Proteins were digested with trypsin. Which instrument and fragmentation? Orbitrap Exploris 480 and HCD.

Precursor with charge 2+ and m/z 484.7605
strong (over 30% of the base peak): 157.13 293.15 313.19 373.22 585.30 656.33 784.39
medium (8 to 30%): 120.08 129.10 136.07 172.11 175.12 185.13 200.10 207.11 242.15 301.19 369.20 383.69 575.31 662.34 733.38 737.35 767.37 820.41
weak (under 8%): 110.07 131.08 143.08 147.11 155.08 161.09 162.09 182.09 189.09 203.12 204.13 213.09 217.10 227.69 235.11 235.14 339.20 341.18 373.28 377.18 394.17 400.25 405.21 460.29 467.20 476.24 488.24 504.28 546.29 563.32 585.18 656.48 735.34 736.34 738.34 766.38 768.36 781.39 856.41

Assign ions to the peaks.
y1 = 175.12, y3 = 373.22, y4 = 488.24, y5 = 585.30, y5^2 = 293.15, y6 = 656.33, y7 = 784.39, b2 = 185.13, b3 = 313.19, y7-H2O = 766.38, y7-NH3 = 767.37, y7-H2O^2 = 383.69, a2 = 157.13, internal-QA-CO = 172.11, internal-QA = 200.10, internal-PD = 213.09, internal-LQ = 242.15

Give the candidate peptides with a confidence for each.
ALQAPDPTR [99%]

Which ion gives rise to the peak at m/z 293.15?
Assignment for m/z 293.15: y5^2, i.e. the last 5 residues (PDPTR), charge 2+.

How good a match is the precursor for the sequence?
The calculated m/z equals 484.7616; accordingly, the error equals -2.3 ppm.

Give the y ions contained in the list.
y1, y3, y4, y5, y6 and y7.

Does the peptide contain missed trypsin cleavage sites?
No.